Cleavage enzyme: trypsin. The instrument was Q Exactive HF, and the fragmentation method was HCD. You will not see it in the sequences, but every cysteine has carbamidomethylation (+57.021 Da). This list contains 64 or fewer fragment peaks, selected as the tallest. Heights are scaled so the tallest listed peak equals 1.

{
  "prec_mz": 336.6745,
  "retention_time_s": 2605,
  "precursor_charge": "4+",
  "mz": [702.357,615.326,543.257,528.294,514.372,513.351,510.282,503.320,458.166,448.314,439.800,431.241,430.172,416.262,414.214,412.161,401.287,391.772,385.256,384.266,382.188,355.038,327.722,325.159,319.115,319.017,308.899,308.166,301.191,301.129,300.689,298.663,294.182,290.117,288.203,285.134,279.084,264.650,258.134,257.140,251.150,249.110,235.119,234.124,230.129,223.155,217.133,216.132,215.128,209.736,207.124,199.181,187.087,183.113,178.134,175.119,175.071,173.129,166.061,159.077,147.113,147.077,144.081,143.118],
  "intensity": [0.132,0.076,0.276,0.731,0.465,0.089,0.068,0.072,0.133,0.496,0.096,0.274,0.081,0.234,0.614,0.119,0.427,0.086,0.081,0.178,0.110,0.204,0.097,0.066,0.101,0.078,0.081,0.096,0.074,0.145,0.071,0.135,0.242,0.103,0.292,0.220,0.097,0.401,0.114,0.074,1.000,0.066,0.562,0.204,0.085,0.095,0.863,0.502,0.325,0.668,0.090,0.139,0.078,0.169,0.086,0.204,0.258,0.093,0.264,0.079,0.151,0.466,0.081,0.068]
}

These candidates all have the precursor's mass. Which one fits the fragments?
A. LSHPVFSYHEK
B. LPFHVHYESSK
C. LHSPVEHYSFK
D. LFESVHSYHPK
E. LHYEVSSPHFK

E

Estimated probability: 99%
Ions assigned:
- y1, 147.11
- a2, 223.16
- b2, 251.15
- y4^2, 264.65
- y2, 294.18
- y5^2, 308.17
- internal PHF, 382.19
- internal HYE-H2O, 412.16
- b3, 414.21
- internal HYE, 430.17
- y3, 431.24
- y4-H2O, 510.28
- y4, 528.29
- b4, 543.26
- y5, 615.33
- y6, 702.36